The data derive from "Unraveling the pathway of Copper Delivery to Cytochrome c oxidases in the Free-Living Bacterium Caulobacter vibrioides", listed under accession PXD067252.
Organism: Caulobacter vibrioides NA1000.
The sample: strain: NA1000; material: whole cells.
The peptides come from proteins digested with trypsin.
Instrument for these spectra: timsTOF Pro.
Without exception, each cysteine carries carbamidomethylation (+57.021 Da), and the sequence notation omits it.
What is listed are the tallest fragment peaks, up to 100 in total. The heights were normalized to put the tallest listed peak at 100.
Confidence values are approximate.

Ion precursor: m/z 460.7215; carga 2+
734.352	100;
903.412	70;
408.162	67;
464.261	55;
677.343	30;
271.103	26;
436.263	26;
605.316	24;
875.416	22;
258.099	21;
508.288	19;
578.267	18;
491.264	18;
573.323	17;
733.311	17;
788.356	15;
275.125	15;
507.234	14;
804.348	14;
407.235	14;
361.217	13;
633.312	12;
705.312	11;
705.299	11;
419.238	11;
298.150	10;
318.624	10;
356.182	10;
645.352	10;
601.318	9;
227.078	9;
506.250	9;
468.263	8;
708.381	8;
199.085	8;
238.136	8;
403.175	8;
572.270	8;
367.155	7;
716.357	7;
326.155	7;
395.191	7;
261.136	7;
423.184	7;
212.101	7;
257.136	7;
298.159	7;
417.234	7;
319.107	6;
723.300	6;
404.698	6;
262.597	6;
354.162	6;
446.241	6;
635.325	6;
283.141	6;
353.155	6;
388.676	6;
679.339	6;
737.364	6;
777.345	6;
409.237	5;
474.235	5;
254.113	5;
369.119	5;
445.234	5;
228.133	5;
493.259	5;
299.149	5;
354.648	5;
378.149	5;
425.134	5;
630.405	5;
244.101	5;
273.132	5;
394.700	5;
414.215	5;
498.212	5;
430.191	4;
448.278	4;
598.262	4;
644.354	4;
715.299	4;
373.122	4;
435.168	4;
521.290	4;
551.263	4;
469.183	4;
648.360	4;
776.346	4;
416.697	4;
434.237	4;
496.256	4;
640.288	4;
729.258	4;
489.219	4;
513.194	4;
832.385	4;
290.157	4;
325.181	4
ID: WGVAVHHD
Probability: 99%
Alternatives: none close
PTMs: none
Error: -1.7 ppm
Explained intensity: 25%
Cleavages seen: 6 of 7
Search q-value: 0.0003
Taxon: Caulobacter vibrioides
Precursor neutral mass: 919.428 Da
Peptide ends: one end was not made by the enzyme
Assignments:
int. GVA 228.133
y2 271.103
y3 408.162
b4 414.215
y4-H2O 489.219
y4 507.234
y5 578.267
y6 677.343
y7-H2O 716.357
y7 734.352